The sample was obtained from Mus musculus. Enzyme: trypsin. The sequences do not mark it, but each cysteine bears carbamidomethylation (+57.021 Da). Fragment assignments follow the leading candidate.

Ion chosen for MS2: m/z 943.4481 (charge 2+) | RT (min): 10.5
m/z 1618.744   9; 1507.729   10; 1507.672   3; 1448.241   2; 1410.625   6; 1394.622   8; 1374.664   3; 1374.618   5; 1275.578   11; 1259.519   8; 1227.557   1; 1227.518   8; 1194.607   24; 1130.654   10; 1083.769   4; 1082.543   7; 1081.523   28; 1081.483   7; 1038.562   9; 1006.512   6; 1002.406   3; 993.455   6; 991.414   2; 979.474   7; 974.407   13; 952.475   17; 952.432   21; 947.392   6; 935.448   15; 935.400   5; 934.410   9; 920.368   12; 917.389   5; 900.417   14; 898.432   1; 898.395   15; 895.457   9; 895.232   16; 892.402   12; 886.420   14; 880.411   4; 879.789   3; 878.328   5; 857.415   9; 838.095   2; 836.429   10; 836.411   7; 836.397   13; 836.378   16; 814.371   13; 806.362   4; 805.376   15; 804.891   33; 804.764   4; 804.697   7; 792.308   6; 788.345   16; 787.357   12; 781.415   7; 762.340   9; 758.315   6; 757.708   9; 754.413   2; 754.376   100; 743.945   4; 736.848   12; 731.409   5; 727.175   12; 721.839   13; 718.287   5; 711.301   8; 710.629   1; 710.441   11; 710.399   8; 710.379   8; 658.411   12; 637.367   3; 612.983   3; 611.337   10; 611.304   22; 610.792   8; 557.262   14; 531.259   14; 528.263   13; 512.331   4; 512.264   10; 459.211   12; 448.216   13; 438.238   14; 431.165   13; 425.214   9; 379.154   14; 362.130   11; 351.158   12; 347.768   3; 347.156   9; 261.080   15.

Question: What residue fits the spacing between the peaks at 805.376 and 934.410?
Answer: Measured gap 129.034 versus residue mass 129.043: a match to glutamate (E).

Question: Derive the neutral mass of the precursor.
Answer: 1884.882 Da, the result of (m/z minus 1.00728) times 2.

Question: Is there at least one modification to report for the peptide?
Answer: None.

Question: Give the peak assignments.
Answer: 351.16 = a(3), 362.13 = b(3)-NH3, 379.15 = b(3), 425.21 = y(3), 611.30 = y(5), 710.38 = y(6), 754.38 = y(14) 2+, 781.42 = y(7), 787.36 = b(7)-H2O, 788.35 = b(7)-NH3, 804.89 = y(15) 2+, 805.38 = b(7), 886.42 = y(16) 2+, 895.46 = y(8), 917.39 = b(8)-NH3, 934.41 = b(8), 935.45 = y(9)-NH3, 952.48 = y(9), 974.41 = b(9)-NH3, 1081.52 = y(10), 1194.61 = y(11), 1275.58 = b(12), 1374.66 = b(13), 1507.73 = y(14)

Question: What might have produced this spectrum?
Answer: NYTPSELEGNAVVSYSR (high, 99%)

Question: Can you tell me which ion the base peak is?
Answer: For m/z 754.376, the assignment is y(14) 2+: the last 14 residues (PSELEGNAVVSYSR), charge 2+.

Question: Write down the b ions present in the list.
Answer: b3, b7, b8, b12 and b13.

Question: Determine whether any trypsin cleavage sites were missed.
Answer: No, none.

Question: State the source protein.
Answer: Protein PTHB1 (Bbs9, Q811G0), residues 493 to 509.